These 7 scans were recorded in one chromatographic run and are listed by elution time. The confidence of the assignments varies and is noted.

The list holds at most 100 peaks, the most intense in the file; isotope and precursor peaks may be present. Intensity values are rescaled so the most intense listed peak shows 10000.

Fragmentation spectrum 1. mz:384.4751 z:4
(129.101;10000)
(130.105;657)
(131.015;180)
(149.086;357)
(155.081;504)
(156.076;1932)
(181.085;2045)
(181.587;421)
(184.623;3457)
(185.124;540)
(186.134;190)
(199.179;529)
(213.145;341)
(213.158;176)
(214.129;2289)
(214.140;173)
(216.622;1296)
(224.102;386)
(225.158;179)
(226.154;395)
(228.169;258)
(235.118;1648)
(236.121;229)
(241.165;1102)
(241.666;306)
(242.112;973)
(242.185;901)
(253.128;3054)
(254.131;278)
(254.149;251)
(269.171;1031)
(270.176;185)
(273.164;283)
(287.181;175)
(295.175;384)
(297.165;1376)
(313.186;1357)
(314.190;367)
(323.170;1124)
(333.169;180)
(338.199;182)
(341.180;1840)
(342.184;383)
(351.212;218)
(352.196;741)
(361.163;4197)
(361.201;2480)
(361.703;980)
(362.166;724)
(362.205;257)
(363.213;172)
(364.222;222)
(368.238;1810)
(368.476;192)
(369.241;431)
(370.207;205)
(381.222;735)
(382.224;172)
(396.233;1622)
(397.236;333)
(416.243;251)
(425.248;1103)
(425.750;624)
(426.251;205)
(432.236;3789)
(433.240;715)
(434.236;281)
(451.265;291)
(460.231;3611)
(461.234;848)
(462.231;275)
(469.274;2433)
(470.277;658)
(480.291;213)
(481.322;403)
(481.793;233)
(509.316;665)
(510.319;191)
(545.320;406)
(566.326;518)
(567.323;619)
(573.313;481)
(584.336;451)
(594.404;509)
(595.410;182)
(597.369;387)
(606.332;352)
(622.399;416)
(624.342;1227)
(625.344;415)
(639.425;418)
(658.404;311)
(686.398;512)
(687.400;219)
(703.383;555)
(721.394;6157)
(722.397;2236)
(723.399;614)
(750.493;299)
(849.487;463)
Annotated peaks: int. PG = 155.08 | y1 = 156.08 | b3 2+ = 181.09 | b3 2+ isotope = 181.59 | a2 = 186.13 | int. VI = 213.16 | b2 = 214.13 | int. PGS-H2O = 224.10 | int. KP = 226.15 | int. VK = 228.17 | y2-H2O = 235.12 | y2-H2O isotope = 236.12 | int. PGS = 242.11 | int. IK = 242.19 | y2 = 253.13 | y2 isotope = 254.13 | b3-CH4SO = 297.17 | a3 = 333.17 | int. PGSV = 341.18 | int. PGSV isotope = 342.18 | y7-H2O 2+ = 352.20 | b3 = 361.16 | y7 2+ = 361.20 | y7 2+ isotope = 361.70 | b3 isotope = 362.17 | y7 2+ 2nd isotope = 362.21 | y3-H2O = 363.21 | parent-CH4SO 4+ = 368.48 | int. KPGS = 370.21 | y3 = 381.22 | y3 isotope = 382.22 | b4-CH4SO = 396.23 | b4-CH4SO isotope = 397.24 | y8-H2O 2+ = 416.24 | y8 2+ = 425.25 | y8 2+ isotope = 425.75 | y8 2+ 2nd isotope = 426.25 | a4 = 432.24 | a4 isotope = 433.24 | b4 = 460.23 | b4 isotope = 461.23 | int. PGSVK = 469.27 | int. PGSVK isotope = 470.28 | y4 = 480.29 | y9 2+ = 481.79 | b5-CH4SO = 509.32 | b5-CH4SO isotope = 510.32 | a5 = 545.32 | int. PGSVKP = 566.33 | y5 = 567.32 | b5 = 573.31 | y6-H2O = 606.33 | b6-CH4SO = 622.40 | y6 = 624.34 | y6 isotope = 625.34 | a6 = 658.40 | b6 = 686.40 | b6 isotope = 687.40 | y7-H2O = 703.38 | y7 = 721.39 | y7 isotope = 722.40 | y7 2nd isotope = 723.40 | b7-CH4SO = 750.49 | y8 = 849.49
Possible peptides:
1) RGM(ox)VIIKPGSVKPH [0.99]
Modifications: oxidation on M3; Theoretical neutral mass: 1533.8814 Da; Precursor error: -6.5 ppm; Measured neutral mass: 1533.871 Da; Order taken from the database: R1-G2

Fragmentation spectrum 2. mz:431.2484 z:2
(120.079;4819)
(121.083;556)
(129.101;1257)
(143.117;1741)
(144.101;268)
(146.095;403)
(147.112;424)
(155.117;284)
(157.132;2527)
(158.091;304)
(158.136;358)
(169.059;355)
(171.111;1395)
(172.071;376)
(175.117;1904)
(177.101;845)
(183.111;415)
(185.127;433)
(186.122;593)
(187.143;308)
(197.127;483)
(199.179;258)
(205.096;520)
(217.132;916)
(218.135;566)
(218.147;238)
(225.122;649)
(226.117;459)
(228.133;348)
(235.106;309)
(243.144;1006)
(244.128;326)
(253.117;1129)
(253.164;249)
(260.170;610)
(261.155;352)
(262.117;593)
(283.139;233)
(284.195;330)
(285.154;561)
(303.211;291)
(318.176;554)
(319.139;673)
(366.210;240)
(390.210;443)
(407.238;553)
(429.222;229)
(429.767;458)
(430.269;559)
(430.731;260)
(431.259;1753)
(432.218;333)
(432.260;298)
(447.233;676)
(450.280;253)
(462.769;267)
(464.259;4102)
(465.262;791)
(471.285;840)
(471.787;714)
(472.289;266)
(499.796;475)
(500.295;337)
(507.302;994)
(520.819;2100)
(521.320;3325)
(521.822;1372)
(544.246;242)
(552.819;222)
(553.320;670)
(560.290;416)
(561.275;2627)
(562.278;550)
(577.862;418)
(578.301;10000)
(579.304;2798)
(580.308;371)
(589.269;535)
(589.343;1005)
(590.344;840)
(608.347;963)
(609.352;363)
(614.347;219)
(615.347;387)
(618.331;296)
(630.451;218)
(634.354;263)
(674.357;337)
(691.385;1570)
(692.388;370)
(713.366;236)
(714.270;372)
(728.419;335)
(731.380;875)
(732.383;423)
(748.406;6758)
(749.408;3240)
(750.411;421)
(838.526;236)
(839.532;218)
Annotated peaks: immonium F = 120.08 | immonium F isotope = 121.08 | a2 = 143.12 | b2 = 171.11 | int. NG = 172.07 | int. GF-CO = 177.10 | y1-NH3 = 186.12 | int. GF = 205.10 | int. IN = 228.13 | y2-NH3 = 243.14 | y2 = 260.17 | int. GFG = 262.12 | b3 = 284.20 | int. GIN = 285.15 | int. NGF = 319.14 | y3-NH3 = 390.21 | y3 = 407.24 | int. INGF = 432.22 | y4-NH3 = 447.23 | y4 = 464.26 | y4 isotope = 465.26 | y5-NH3 = 561.28 | y5-NH3 isotope = 562.28 | y5 = 578.30 | y5 isotope = 579.30 | y5 2nd isotope = 580.31 | y6-NH3 = 674.36 | y6 = 691.39 | y6 isotope = 692.39 | y7-NH3 = 731.38 | y7-NH3 isotope = 732.38 | y7 = 748.41 | y7 isotope = 749.41 | y7 2nd isotope = 750.41
Possible peptides:
1) LGINGFGR(me2) [0.35]
2) another sequence or form [0.65]
Measured neutral mass: 860.482 Da

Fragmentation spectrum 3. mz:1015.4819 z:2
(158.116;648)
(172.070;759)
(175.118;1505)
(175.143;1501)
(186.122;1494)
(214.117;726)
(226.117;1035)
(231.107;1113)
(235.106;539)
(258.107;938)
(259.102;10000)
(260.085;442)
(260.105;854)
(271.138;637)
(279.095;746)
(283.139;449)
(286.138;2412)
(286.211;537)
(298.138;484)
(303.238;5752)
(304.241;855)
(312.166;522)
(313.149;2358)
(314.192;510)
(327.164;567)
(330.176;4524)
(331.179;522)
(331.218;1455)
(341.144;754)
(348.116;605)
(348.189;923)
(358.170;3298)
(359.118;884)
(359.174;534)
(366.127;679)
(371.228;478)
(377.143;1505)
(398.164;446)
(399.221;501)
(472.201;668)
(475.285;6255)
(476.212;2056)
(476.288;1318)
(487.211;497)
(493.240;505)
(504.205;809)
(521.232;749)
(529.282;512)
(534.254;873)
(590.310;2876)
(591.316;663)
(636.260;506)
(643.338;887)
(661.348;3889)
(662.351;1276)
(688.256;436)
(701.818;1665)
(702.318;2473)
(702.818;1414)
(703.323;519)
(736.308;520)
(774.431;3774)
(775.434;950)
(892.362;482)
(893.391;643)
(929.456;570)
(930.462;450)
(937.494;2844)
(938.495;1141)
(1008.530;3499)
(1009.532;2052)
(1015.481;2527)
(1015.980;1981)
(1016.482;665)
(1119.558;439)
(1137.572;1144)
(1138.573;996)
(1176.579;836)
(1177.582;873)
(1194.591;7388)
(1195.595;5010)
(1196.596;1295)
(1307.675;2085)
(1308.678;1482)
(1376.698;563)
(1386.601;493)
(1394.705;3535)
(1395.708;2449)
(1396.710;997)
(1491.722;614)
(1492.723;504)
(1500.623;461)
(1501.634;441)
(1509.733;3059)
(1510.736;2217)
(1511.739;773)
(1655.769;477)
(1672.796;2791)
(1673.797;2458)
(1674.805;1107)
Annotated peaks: y1-NH3 = 158.12 | int. GN = 172.07 | y1 = 175.14 | int. NV-CO = 186.12 | int. NV = 214.12 | a3 = 231.11 | int. AY = 235.11 | int. GEA = 258.11 | b3 = 259.10 | b3 isotope = 260.11 | int. GNV = 271.14 | int. YD = 279.10 | y2-NH3 = 286.21 | y2 = 303.24 | y2 isotope = 304.24 | a4 = 330.18 | a4 isotope = 331.18 | b4-NH3 = 341.14 | int. YDS-H2O = 348.12 | int. AYL = 348.19 | b4 = 358.17 | int. ADGD = 359.12 | b4 isotope = 359.17 | int. YDS = 366.13 | y4 = 475.29 | y4 isotope = 476.29 | a5 = 493.24 | b5-NH3 = 504.21 | b5 = 521.23 | y5 = 590.31 | y5 isotope = 591.32 | b6 = 636.26 | y6-H2O = 643.34 | y6 = 661.35 | y6 isotope = 662.35 | y7 = 774.43 | y7 isotope = 775.43 | b9 = 893.39 | y8 = 937.49 | y8 isotope = 938.50 | y9 = 1008.53 | y9 isotope = 1009.53 | parent 2+ = 1015.48 | parent 2+ isotope = 1015.98 | parent 2+ 2nd isotope = 1016.48 | y10-H2O = 1119.56 | y10 = 1137.57 | y10 isotope = 1138.57 | y11-H2O = 1176.58 | y11-H2O isotope = 1177.58 | y11 = 1194.59 | y11 isotope = 1195.60 | y11 2nd isotope = 1196.60 | y12 = 1307.68 | y12 isotope = 1308.68 | y13-H2O = 1376.70 | y13 = 1394.71 | y13 isotope = 1395.71 | y13 2nd isotope = 1396.71 | y14-H2O = 1491.72 | y14-H2O isotope = 1492.72 | y14 = 1509.73 | y14 isotope = 1510.74 | y14 2nd isotope = 1511.74 | y15-NH3 = 1655.77 | y15 = 1672.80 | y15 isotope = 1673.80 | y15 2nd isotope = 1674.81
Possible peptides:
1) SGNVYDSLGEAYLADGDKK(me2) [0.85]
2) another sequence or form [0.15]
Modifications: dimethylation on K19; Theoretical neutral mass: 2028.9640 Da; Precursor error: -7.3 ppm; Measured neutral mass: 2028.949 Da; Order taken from the database: S1-N3, G16-D17

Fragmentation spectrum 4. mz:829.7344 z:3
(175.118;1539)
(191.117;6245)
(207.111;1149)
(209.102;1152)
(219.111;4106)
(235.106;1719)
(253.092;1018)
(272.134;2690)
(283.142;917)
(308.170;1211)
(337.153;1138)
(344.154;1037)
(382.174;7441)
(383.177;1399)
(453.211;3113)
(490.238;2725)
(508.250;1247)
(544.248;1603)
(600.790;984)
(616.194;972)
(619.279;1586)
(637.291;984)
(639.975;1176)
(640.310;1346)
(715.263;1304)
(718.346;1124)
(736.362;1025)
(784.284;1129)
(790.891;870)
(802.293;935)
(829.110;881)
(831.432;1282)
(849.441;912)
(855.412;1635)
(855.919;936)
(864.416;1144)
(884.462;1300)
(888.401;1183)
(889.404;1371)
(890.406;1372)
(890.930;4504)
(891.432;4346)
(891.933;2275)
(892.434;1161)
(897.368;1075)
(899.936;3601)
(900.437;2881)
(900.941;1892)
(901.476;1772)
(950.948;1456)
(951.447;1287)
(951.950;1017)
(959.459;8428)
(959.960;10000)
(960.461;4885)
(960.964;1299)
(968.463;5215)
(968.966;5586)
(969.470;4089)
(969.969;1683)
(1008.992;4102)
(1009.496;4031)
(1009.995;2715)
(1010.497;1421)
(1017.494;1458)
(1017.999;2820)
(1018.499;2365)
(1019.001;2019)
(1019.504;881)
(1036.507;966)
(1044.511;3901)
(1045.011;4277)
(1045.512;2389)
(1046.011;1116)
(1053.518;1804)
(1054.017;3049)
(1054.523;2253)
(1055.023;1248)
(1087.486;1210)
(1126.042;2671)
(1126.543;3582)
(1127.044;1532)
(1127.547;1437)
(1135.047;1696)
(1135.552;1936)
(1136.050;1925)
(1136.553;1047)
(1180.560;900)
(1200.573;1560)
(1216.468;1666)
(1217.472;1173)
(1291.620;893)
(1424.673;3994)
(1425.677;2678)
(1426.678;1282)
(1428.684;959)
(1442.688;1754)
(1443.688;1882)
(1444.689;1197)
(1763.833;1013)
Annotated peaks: y1 = 175.12 | a2 = 191.12 | int. YA-CO = 207.11 | int. HA = 209.10 | b2 = 219.11 | int. YA = 235.11 | int. AVH = 308.17 | b3 = 382.17 | b3 isotope = 383.18 | b4 = 453.21 | y4-H2O = 490.24 | y4 = 508.25 | y5-H2O = 619.28 | y5 = 637.29 | y6-H2O = 718.35 | y6 = 736.36 | y13-H2O 2+ = 790.89 | y7-H2O = 831.43 | y7 = 849.44 | y14-H2O 2+ = 855.41 | y14-H2O 2+ isotope = 855.92 | y14 2+ = 864.42 | b8 = 889.40 | b8 isotope = 890.41 | y15-H2O 2+ = 890.93 | y15-H2O 2+ isotope = 891.43 | y15-H2O 2+ 2nd isotope = 891.93 | y15-H2O 2+ 3rd isotope = 892.43 | y15 2+ = 899.94 | y15 2+ isotope = 900.44 | y15 2+ 2nd isotope = 900.94 | y16-H2O 2+ = 959.46 | y16-H2O 2+ isotope = 959.96 | y16-H2O 2+ 2nd isotope = 960.46 | y16-H2O 2+ 3rd isotope = 960.96 | y16 2+ = 968.46 | y16 2+ isotope = 968.97 | y16 2+ 2nd isotope = 969.47 | y16 2+ 3rd isotope = 969.97 | y17-H2O 2+ = 1008.99 | y17-H2O 2+ isotope = 1009.50 | y17-H2O 2+ 2nd isotope = 1010.00 | y17-H2O 2+ 3rd isotope = 1010.50 | y9-H2O = 1017.49 | y17 2+ = 1018.00 | y17 2+ isotope = 1018.50 | y17 2+ 2nd isotope = 1019.00 | y17 2+ 3rd isotope = 1019.50 | y18-H2O 2+ = 1044.51 | y18-H2O 2+ isotope = 1045.01 | y18-H2O 2+ 2nd isotope = 1045.51 | y18-H2O 2+ 3rd isotope = 1046.01 | y18 2+ = 1053.52 | y18 2+ isotope = 1054.02 | y18 2+ 2nd isotope = 1054.52 | y18 2+ 3rd isotope = 1055.02 | y19-H2O 2+ = 1126.04 | y19-H2O 2+ isotope = 1126.54 | y19-H2O 2+ 2nd isotope = 1127.04 | y19-H2O 2+ 3rd isotope = 1127.55 | y19 2+ = 1135.05 | y19 2+ isotope = 1135.55 | y19 2+ 2nd isotope = 1136.05 | y19 2+ 3rd isotope = 1136.55 | y10-H2O = 1180.56 | y12-H2O = 1424.67 | y12-H2O isotope = 1425.68 | y12-H2O 2nd isotope = 1426.68 | y12 = 1442.69 | y12 isotope = 1443.69 | y12 2nd isotope = 1444.69
Possible peptides:
1) AFYAVHAERPFYGELVEVM(ox)SR [0.75]
2) another sequence or form [0.25]
Measured neutral mass: 2486.181 Da

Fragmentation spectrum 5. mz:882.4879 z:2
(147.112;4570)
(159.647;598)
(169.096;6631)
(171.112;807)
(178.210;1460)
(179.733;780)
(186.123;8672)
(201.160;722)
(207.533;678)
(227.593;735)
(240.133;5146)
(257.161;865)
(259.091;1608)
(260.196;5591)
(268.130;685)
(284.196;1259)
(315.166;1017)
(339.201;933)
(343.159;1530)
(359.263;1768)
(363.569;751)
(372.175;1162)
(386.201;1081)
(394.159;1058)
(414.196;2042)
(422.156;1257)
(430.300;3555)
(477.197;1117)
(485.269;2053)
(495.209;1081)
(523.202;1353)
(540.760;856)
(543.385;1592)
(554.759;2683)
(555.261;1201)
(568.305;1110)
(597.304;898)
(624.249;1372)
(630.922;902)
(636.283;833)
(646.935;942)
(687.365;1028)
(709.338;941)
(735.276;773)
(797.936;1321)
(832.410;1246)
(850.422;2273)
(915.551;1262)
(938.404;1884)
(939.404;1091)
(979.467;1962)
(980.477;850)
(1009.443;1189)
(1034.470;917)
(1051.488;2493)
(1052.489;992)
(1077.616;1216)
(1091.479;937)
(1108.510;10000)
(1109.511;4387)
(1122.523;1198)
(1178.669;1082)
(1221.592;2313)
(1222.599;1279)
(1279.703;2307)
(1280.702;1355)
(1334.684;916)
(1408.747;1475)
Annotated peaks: y1 = 147.11 | b2 = 171.11 | int. AK(cam) = 257.16 | int. EE = 259.09 | y2 = 260.20 | int. LAV = 284.20 | int. K(cam)E = 315.17 | b3-NH3 = 339.20 | y3 = 359.26 | int. EEI = 372.18 | int. AK(cam)E = 386.20 | int. TYE = 394.16 | int. YEE = 422.16 | y4 = 430.30 | b4 = 485.27 | int. ETTY = 495.21 | int. TYEE = 523.20 | y5 = 543.39 | b9 2+ = 554.76 | b9 2+ isotope = 555.26 | b5-H2O = 568.31 | b6 = 687.37 | b7-H2O = 832.41 | b7 = 850.42 | b8 = 979.47 | b8 isotope = 980.48 | y9 = 1077.62 | b9-NH3 = 1091.48 | b9 = 1108.51 | b9 isotope = 1109.51 | y10 = 1178.67 | b10 = 1221.59 | b10 isotope = 1222.60 | y11 = 1279.70 | y11 isotope = 1280.70 | b11 = 1334.68 | y12 = 1408.75
Possible peptides:
1) VAK(cam)ETTYEEILAVLK [0.75]
2) another sequence or form [0.25]
Measured neutral mass: 1762.961 Da

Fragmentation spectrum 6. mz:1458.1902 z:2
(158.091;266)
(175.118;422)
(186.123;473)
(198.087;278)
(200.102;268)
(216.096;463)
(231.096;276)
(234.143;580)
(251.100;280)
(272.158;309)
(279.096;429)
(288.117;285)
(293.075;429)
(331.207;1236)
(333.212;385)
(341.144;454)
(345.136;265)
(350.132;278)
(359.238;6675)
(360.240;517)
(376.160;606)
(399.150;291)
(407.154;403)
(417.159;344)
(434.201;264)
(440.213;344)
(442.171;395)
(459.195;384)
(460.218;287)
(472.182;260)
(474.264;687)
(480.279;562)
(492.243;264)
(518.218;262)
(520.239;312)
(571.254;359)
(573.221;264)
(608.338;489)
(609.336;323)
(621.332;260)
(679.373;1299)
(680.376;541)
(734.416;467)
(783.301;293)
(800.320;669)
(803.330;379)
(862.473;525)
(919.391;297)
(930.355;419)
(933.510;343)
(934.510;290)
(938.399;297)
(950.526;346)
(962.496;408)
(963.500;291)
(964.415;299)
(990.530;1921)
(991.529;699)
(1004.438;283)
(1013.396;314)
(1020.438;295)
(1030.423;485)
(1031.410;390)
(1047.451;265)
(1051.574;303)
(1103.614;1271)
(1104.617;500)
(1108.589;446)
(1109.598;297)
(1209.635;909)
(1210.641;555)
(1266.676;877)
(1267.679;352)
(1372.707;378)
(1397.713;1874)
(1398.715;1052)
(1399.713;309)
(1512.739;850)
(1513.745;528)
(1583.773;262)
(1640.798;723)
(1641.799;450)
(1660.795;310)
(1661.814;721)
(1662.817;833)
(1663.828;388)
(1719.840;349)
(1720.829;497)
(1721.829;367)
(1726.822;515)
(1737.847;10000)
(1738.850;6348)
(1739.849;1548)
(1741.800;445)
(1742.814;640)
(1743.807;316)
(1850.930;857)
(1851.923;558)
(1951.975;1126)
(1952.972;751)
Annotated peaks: y1-NH3 = 186.12 | int. NT-H2O = 198.09 | int. AQ = 200.10 | int. NT = 216.10 | int. TE = 231.10 | int. PGAD = 341.14 | int. NTE = 345.14 | y3 = 359.24 | y3 isotope = 360.24 | int. NNF = 376.16 | b4 = 460.22 | int. PGADM = 472.18 | y4 = 474.26 | b5-H2O = 571.25 | y5 = 621.33 | y6 = 734.42 | b7-NH3 = 800.32 | y7 = 862.47 | y8 = 933.51 | y8 isotope = 934.51 | b8 = 964.42 | y9 = 990.53 | y9 isotope = 991.53 | b9-H2O = 1047.45 | y10 = 1103.61 | y10 isotope = 1104.62 | y11 = 1266.68 | y11 isotope = 1267.68 | y12 = 1397.71 | y12 isotope = 1398.72 | y12 2nd isotope = 1399.71 | y13 = 1512.74 | y13 isotope = 1513.75 | y14 = 1583.77 | y15 = 1640.80 | y15 isotope = 1641.80 | y16-H2O = 1719.84 | y16-NH3 = 1720.83 | y16-NH3 isotope = 1721.83 | y16 = 1737.85 | y16 isotope = 1738.85 | y16 2nd isotope = 1739.85 | y17 = 1850.93 | y17 isotope = 1851.92 | y18 = 1951.98 | y18 isotope = 1952.97
Possible peptides:
1) LMNTENNFTLPGADMYLGAQLFDGVR(me2) [0.25]
2) another sequence or form [0.75]
Measured neutral mass: 2914.366 Da

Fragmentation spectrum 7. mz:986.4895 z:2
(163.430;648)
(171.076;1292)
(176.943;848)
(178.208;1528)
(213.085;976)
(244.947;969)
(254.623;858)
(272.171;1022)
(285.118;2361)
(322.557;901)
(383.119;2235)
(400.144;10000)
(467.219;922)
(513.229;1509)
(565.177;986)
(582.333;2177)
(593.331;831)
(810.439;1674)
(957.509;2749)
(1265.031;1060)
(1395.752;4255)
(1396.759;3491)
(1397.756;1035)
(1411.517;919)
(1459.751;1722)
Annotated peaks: b2 = 171.08 | int. PD = 213.09 | y2 = 272.17 | b3 = 285.12 | b4-NH3 = 383.12 | b4 = 400.14 | b5 = 513.23 | y5-CH4SO = 582.33 | y7-CH4SO = 810.44 | y8-CH4SO = 957.51 | y12-CH4SO = 1395.75 | y12-CH4SO isotope = 1396.76 | y12-CH4SO 2nd isotope = 1397.76 | y12 = 1459.75
Possible peptides:
1) (+26)-SGNDLPDILFLDLNM(ox)PR [0.35]
2) another sequence or form [0.65]
Measured neutral mass: 1970.964 Da

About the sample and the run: The material is from Flavobacterium johnsoniae UW101. Sample details: strain: UW101; material: soluble fraction; extract: SDS-PAGE gel bands, trypsin digest. Digestion was done with trypsin. The measurements were made on Orbitrap Fusion Lumos.